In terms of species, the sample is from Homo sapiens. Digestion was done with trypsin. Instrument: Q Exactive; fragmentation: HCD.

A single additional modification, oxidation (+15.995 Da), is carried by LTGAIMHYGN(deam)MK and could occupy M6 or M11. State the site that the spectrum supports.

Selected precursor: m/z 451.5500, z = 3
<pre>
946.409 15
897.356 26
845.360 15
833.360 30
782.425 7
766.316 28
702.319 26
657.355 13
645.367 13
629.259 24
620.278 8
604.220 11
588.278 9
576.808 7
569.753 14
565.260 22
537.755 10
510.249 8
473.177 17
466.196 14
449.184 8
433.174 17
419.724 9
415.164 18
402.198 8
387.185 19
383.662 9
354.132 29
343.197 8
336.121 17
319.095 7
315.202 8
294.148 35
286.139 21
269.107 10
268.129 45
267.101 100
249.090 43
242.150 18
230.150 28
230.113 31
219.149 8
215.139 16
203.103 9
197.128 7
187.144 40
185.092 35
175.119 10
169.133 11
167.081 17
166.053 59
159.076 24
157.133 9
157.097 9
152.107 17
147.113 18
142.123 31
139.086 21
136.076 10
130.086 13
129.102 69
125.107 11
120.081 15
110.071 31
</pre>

Looking at y2 at 294.148, y5 at 629.259 and y6 at 766.316, the match is with M11, not with M6. The modification is placed on M11, which gives LTGAIMHYGN(deam)M(ox)K.

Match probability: 0.98
Assignments: {"immonium H": 110.07, "y1-H2O": 129.10, "y1-NH3": 130.09, "immonium Y": 136.08, "y1": 147.11, "a2": 187.14, "b2-H2O": 197.13, "b2": 215.14, "internal TGA": 230.11, "y2-CH4SO": 230.15, "internal GAI": 242.15, "y2": 294.15, "a4": 315.20, "internal YGN(deam)": 336.12, "b4": 343.20, "y6++": 383.66, "y4-CH4SO": 402.20, "y7++": 449.18, "y4": 466.20, "internal HYGN(deam)": 473.18, "y10-CH4SO++": 537.76, "y5-CH4SO": 565.26, "y10++": 569.75, "y11-CH4SO++": 588.28, "y11++": 620.28, "y5": 629.26, "y6-CH4SO": 702.32, "y6": 766.32, "y7-CH4SO": 833.36, "y7": 897.36}